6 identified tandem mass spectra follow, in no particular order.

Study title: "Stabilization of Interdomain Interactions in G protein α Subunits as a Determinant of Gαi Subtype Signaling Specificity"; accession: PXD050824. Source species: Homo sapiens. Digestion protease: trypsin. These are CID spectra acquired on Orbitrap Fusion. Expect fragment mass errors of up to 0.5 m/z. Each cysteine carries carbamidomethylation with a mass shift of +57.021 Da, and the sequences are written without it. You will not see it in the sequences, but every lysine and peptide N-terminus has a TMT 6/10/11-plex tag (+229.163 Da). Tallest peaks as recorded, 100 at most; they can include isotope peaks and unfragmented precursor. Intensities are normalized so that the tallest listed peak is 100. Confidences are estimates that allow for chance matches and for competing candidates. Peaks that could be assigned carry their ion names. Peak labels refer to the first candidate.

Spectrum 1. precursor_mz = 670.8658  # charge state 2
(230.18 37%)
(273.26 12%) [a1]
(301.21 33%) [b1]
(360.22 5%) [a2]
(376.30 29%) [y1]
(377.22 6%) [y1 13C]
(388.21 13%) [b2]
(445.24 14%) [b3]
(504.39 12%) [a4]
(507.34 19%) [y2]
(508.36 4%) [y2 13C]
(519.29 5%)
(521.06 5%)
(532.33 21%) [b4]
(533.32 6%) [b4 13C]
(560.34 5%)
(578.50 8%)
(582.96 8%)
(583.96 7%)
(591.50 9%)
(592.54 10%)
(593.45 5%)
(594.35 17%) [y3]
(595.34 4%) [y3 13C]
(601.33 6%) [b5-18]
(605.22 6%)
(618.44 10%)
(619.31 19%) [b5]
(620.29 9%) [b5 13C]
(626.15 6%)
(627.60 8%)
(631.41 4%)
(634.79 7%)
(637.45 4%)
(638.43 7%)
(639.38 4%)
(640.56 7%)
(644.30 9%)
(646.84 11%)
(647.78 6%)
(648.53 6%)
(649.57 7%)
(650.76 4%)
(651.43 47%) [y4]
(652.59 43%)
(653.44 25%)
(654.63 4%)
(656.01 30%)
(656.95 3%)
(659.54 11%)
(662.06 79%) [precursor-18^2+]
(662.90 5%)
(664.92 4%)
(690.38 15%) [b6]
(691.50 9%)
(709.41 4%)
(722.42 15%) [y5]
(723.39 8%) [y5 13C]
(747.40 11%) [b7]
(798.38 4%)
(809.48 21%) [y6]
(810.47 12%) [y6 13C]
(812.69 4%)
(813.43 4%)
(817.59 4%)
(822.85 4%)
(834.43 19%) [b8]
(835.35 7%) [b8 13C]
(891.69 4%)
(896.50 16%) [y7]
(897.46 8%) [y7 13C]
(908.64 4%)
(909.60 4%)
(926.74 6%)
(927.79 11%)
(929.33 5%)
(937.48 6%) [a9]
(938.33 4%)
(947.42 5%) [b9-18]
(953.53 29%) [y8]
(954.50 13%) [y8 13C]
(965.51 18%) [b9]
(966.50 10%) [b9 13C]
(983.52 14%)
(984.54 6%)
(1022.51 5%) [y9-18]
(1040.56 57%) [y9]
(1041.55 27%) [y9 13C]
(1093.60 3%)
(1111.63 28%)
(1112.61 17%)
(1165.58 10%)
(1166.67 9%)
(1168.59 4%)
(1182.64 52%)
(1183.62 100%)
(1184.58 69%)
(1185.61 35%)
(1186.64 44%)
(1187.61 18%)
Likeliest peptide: ASGSSAGSMK
Match confidence: very strong
Mass error: -0.1 ppm
Protein: FERM domain-containing protein 6 (FRMD6, Q96NE9)

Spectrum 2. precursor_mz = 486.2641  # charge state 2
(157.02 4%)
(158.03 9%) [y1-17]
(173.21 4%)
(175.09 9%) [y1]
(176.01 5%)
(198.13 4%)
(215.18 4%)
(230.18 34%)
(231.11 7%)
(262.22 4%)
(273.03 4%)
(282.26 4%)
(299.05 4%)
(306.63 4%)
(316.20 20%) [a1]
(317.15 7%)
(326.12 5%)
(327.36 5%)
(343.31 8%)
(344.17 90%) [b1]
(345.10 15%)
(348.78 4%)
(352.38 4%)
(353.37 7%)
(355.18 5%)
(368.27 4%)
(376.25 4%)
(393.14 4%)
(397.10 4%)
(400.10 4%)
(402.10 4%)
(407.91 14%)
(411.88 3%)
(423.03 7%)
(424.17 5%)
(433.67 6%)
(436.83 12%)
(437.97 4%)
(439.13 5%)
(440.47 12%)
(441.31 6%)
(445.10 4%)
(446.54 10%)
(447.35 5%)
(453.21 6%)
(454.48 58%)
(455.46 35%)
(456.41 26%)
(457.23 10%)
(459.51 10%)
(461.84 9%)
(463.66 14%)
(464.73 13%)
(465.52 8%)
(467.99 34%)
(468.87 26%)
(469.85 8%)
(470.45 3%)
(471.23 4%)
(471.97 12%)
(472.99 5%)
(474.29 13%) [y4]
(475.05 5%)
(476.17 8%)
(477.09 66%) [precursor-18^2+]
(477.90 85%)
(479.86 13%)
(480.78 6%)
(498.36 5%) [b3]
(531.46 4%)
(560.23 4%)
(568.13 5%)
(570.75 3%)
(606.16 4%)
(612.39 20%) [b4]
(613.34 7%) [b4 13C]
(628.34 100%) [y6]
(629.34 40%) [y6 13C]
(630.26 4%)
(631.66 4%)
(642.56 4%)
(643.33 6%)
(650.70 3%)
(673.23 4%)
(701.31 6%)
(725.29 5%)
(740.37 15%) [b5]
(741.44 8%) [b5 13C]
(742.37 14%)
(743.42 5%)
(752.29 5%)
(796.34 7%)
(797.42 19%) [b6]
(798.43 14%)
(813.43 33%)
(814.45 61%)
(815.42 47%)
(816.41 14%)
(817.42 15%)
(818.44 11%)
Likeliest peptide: NPGNQGR
Match confidence: strong
Mass error: -1.1 ppm
Protein: Transport and Golgi organization protein 1 homolog (MIA3, Q5JRA6)

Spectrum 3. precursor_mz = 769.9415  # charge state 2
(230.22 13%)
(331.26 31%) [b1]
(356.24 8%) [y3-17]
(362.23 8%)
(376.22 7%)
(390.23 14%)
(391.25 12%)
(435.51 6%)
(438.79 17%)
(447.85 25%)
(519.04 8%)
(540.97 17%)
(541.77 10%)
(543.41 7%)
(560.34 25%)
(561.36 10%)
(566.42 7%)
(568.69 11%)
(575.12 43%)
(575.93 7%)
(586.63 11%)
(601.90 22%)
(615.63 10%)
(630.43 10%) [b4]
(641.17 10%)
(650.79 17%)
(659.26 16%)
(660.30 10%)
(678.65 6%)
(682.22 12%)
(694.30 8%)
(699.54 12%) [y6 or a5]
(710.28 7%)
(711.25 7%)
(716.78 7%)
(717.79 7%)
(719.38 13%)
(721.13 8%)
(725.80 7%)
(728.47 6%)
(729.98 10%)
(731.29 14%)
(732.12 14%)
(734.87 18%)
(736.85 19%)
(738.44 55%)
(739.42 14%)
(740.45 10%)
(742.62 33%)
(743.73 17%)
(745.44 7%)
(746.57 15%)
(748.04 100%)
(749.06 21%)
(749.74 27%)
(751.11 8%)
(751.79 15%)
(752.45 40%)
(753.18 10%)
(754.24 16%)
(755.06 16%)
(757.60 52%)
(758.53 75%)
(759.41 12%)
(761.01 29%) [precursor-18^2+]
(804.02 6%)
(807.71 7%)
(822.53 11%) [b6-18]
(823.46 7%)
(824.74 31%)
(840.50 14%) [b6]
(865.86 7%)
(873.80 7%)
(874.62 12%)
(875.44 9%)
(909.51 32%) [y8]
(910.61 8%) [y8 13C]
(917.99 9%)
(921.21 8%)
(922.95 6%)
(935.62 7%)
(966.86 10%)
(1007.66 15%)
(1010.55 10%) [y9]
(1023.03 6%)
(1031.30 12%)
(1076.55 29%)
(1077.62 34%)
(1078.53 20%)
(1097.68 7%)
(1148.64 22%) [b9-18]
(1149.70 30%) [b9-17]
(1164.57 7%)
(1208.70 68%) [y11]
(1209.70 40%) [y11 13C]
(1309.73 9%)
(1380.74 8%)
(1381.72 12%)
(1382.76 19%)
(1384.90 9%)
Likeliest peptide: TPTTPLPQTPTR
Match confidence: strong
Mass error: +1.1 ppm
Protein: Fibroblast growth factor receptor substrate 2 (FRS2, Q8WU20)

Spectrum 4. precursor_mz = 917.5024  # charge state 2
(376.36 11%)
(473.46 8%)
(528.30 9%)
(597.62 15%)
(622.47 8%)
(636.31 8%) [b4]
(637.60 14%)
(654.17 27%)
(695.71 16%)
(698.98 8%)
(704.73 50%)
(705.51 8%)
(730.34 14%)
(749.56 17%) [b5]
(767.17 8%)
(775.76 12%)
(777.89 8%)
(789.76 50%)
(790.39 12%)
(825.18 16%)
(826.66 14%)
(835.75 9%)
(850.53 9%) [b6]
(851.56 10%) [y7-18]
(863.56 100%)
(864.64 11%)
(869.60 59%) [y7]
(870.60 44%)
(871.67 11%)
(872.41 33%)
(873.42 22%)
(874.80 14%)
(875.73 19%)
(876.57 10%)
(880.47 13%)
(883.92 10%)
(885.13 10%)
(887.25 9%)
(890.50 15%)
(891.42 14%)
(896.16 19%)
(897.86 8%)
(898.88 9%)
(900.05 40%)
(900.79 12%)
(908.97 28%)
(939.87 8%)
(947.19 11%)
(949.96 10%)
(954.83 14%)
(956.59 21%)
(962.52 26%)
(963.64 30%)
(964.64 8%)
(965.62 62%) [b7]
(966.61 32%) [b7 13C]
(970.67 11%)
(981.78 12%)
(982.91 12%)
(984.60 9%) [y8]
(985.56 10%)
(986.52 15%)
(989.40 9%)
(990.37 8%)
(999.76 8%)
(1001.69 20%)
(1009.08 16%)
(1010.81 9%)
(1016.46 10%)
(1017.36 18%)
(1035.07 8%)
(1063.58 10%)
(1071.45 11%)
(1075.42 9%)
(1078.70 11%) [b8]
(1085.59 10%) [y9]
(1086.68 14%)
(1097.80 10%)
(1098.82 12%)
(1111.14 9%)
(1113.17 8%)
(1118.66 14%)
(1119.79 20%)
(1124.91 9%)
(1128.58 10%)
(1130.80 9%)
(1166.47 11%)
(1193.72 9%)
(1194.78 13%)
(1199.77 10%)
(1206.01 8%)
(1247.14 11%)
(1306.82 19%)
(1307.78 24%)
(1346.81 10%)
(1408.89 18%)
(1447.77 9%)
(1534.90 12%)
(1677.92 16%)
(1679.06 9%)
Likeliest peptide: ASTFLTDLFSTVFR
Match confidence: strong
Mass error: +1.5 ppm
Protein: Granule associated Rac and RHOG effector protein 1 (GARRE1, O15063)

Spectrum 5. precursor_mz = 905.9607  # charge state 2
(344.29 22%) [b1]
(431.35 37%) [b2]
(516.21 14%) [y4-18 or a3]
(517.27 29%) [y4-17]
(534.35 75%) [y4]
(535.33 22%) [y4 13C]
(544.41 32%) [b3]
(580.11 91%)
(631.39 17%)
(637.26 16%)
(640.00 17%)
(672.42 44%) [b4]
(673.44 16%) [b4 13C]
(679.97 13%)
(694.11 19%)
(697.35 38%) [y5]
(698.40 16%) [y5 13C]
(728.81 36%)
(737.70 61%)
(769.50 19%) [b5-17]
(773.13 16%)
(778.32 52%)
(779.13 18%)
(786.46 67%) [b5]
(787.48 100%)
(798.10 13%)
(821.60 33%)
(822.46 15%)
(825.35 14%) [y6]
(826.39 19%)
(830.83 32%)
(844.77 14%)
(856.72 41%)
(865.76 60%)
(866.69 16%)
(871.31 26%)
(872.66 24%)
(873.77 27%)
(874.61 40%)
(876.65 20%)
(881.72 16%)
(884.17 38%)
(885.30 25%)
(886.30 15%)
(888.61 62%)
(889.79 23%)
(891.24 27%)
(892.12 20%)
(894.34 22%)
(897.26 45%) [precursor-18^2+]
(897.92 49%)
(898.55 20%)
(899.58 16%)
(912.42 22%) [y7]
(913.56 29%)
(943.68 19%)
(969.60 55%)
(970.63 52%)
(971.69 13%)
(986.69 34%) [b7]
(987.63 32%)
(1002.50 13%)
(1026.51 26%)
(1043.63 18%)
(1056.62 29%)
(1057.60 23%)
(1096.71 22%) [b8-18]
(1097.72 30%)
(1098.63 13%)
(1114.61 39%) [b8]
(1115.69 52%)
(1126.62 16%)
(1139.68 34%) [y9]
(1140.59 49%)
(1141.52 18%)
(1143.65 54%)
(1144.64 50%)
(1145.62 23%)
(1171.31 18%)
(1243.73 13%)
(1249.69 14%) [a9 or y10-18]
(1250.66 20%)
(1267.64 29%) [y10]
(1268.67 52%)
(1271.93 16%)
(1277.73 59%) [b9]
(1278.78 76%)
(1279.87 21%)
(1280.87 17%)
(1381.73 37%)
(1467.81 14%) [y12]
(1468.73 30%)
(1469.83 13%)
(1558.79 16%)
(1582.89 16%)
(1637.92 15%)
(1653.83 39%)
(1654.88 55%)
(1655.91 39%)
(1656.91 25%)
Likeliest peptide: NSLQNLSQYPMMR
Match confidence: very strong
Mass error: -0.0 ppm
Protein: Protein ITPRID2 (ITPRID2, P28290)

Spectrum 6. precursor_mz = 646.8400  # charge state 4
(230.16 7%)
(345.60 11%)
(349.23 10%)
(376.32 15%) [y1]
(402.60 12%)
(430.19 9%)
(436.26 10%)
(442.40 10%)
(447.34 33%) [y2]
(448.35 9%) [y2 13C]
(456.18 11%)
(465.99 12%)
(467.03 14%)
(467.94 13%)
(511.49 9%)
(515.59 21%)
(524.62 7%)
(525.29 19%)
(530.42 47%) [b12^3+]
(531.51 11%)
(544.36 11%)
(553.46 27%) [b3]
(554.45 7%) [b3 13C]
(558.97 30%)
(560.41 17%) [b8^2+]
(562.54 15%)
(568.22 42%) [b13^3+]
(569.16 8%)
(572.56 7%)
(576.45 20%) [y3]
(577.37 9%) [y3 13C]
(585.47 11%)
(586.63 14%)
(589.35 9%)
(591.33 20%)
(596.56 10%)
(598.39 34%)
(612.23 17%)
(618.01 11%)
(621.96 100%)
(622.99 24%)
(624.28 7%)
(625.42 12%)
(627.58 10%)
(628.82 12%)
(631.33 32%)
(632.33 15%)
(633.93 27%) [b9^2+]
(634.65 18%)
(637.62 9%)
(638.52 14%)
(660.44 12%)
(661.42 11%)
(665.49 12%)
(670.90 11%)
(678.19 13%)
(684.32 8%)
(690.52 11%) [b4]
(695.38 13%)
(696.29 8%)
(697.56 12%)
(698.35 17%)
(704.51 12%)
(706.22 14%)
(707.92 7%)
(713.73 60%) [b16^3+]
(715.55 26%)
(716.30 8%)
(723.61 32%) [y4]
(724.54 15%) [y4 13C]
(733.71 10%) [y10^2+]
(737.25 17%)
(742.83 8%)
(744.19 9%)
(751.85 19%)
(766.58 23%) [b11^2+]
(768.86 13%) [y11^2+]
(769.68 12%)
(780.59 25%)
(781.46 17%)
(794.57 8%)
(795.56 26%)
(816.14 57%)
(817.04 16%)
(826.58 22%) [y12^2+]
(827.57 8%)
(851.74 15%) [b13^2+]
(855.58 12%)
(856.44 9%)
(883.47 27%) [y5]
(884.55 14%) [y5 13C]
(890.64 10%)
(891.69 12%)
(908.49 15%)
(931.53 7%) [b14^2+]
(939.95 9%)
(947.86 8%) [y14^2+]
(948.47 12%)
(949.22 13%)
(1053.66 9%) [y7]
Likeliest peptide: IPLHNEDAFQHGICFEAK
Match confidence: very strong
Mass error: -0.0 ppm
Protein: Carboxyl-terminal PDZ ligand of neuronal nitric oxide synthase protein (NOS1AP, O75052)